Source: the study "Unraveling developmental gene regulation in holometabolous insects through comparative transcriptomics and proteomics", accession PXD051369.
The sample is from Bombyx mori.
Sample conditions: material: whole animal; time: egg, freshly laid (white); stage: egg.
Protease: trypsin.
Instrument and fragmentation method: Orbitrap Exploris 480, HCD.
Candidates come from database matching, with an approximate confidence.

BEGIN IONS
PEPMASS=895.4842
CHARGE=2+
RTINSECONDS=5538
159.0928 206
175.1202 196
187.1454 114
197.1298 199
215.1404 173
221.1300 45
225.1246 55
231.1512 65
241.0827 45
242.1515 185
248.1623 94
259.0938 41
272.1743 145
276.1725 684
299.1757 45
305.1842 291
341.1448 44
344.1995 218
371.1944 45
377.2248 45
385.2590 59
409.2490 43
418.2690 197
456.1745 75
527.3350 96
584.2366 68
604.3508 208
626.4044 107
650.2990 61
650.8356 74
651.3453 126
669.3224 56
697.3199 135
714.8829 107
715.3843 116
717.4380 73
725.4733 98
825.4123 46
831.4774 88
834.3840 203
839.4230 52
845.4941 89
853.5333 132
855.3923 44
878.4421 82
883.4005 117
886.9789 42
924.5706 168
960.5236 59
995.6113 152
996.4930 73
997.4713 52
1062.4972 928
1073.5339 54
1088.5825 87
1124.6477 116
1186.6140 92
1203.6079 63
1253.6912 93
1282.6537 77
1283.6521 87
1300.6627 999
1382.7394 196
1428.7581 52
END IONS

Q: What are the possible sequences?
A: LTFKPDQDQLWLGTK
Chance of being right: 0.99

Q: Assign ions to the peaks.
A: y11 at 1300.6627 | int(FK) at 276.1725 | y3 at 305.1842 | b3-18 at 344.1995 | y5 at 604.3508 | imm W at 159.0928 | b2-18 at 197.1298 | y4 at 418.2690 | int(QL) at 242.1515 | b2 at 215.1404 | int(PDQDQL) at 697.3199 | y12^2+i at 715.3843 | a2 at 187.1454 | y12^2 at 714.8829 | y2 at 248.1623 | b10 at 1186.6140 | y7 at 845.4941 | y11-18+i at 1283.6521 | y9 at 1088.5825 | y11-18 at 1282.6537 | int(PDQD) at 456.1745 | y11^2 at 650.8356 | y6 at 717.4380 | int(PDQDQ) at 584.2366 | y10 at 1203.6079 | y8 at 960.5236 | b9 at 1073.5339 | y12 at 1428.7581 | prec-17^2 at 886.9789